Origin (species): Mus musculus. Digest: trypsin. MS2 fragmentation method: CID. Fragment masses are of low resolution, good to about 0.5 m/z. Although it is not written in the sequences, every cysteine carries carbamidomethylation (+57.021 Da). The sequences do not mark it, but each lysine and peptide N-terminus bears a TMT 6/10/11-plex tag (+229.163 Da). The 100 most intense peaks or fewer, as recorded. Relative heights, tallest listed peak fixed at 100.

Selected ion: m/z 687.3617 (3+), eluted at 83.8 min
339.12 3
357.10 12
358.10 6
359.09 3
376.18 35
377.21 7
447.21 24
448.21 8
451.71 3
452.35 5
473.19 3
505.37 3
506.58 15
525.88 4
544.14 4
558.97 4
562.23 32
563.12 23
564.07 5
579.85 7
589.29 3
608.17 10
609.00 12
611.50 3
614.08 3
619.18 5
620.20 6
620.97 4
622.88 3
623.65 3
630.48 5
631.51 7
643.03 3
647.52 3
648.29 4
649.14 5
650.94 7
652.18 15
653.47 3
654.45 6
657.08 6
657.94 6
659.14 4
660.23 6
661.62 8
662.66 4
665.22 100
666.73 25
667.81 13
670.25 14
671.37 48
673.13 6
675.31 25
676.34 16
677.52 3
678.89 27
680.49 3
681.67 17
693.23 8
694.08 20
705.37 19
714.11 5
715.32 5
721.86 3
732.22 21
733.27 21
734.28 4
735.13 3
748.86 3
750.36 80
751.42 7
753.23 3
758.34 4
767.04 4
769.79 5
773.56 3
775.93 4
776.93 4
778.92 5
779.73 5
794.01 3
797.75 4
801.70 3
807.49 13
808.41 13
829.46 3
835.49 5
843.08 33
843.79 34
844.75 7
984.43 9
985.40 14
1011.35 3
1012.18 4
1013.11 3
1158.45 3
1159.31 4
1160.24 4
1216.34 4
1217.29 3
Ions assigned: 376.18: y1 | 377.21: y1 M+1 | 447.21: y2 | 448.21: y2 M+1 | 451.71: y7^2 | 562.23: y3 | 608.17: b8^2 | 620.20: b3 | 665.22: b9^2 | 675.31: y4 | 681.67: precursor-H2O^3 | 693.23: b10^2 | 715.32: y5-NH3 | 732.22: y5 | 750.36: b11^2 | 807.49: b12^2 | 843.08: b13^2 | 1011.35: b6 | 1158.45: b7
Match: CVMNNYFGIGLDAK
Est. probability: 99%
Elemental formula: C86[13C]8H148N20[15N]2O25S2
Calculated monoisotopic mass: 2059.0636 Da
Explained intensity: 41%
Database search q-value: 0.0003